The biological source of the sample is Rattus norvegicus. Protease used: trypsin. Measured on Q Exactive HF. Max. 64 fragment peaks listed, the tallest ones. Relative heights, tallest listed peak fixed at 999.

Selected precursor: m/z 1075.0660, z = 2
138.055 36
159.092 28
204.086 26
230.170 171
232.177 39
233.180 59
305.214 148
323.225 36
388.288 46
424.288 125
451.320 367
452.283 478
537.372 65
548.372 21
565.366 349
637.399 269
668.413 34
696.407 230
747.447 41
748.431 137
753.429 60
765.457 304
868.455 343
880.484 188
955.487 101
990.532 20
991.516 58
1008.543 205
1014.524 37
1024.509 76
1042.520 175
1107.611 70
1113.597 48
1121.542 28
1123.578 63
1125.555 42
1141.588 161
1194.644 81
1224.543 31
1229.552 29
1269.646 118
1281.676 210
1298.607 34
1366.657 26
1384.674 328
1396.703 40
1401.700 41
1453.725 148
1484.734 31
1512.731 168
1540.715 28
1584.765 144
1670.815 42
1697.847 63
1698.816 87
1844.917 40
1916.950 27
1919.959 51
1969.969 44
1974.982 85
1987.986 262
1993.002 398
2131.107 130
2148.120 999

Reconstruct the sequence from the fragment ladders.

Given a precursor m/z of 1075.0660 and a charge of 2+, the neutral mass equals 2148.117 Da.

Reading from the C-terminal end, the y series starts at water plus a proton (19.018):
y1 451.320: +432.302 = K(+304.21)
y2 637.399: +186.079 = W
y3 765.457: +128.058 = Q
y4 880.484: +115.027 = D
y5 1008.543: +128.059 = Q
y6 1107.611: +99.068 = V
y7 1194.644: +87.033 = S
y8 1281.676: +87.032 = S
y9 1396.703: +115.027 = D
y10 1453.725: +57.022 = G
y11 1584.765: +131.040 = M
y12 1697.847: +113.082 = L/I
Gap from the last y ion to MH+: 451.28 = F with the terminal +304.21

b series, read from the N-terminus, beginning at a proton (1.007):
b1 452.283: +451.276 = F with the terminal +304.21
b2 565.366: +113.083 = L/I
b3 696.407: +131.041 = M
b4 753.429: +57.022 = G
b5 868.455: +115.026 = D
b6 955.487: +87.032 = S
b7 1042.520: +87.033 = S
b8 1141.588: +99.068 = V
b9 1269.646: +128.058 = Q
b10 1384.674: +115.028 = D
b11 1512.731: +128.057 = Q
b12 1698.816: +186.085 = W
Mass difference, last b ion to MH+ minus H2O: 432.30 = K(+304.21)

It matches [+304.2071]-FIMGDSSVQDQWK[+304.2071], which is 2148.117 Da by calculation. The mass differences alone cannot distinguish L from I.

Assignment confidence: almost certain, 99%
What each peak is:
  452.283 b1
  451.320 y1
  565.366 b2
  868.455 b5
  1384.674 b10
  765.457 y3
  637.399 y2
  696.407 b3
  1281.676 y8
  1008.543 y5
  880.484 y4
  1042.520 b7
  1512.731 b11
  1141.588 b8
  305.214 intact tag
  1453.725 y10
  1584.765 y11
  748.431 y3-NH3
  424.288 a1
  1269.646 b9
  955.487 b6
  1698.816 b12
  1194.644 y7
  1024.509 b7-H2O
  1107.611 y6
  537.372 a2
  1697.847 y12
  1123.578 b8-H2O
  753.429 b4
  991.516 y5-NH3
  1113.597 a8
  1670.815 a12
  747.447 y3-H2O
  1396.703 y9
  1014.524 a7
  668.413 a3
  1484.734 a11
  159.092 immonium W
  1366.657 b10-H2O
  990.532 y5-H2O